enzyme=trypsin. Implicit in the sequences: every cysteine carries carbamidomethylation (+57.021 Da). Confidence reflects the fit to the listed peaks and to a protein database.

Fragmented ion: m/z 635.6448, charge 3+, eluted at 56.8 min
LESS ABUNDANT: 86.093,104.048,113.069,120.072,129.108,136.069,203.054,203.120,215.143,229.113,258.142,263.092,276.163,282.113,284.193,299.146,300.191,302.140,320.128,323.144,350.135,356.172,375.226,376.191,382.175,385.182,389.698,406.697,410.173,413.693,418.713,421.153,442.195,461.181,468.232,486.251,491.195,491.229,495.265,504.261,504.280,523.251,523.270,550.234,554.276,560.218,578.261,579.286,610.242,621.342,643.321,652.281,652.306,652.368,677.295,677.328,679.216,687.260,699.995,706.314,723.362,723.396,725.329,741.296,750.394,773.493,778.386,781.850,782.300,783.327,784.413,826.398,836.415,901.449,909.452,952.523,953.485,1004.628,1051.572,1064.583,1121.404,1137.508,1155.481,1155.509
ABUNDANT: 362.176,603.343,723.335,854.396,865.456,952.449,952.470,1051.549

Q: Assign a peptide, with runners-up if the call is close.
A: SGHQIEAMVSDFVEVEK
Reliability: 99%

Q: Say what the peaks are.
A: {"258.14": "y(2)-H2O", "350.14": "int(SDF)", "362.18": "b(7)++", "375.23": "y(3)", "376.19": "int(FVE)", "410.17": "b(4)", "468.23": "b(9)-H2O++", "486.25": "y(4)-H2O", "504.26": "y(4)", "523.27": "b(5)", "578.26": "b(11)++", "603.34": "y(5)", "652.31": "b(6)", "706.31": "b(7)-NH3", "723.34": "b(7)", "750.39": "y(6)", "854.40": "b(8)", "909.45": "y(16)++", "952.47": "y(8)", "1051.55": "y(9)", "1137.51": "b(11)-H2O", "1155.51": "b(11)"}

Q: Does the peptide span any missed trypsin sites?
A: None.

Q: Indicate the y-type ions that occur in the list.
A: y3, y4, y5, y6, y8, y9 and y16.

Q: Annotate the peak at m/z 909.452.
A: The ion y(16)++ accounts for m/z 909.452: the last 16 residues (GHQIEAMVSDFVEVEK), charge 2+.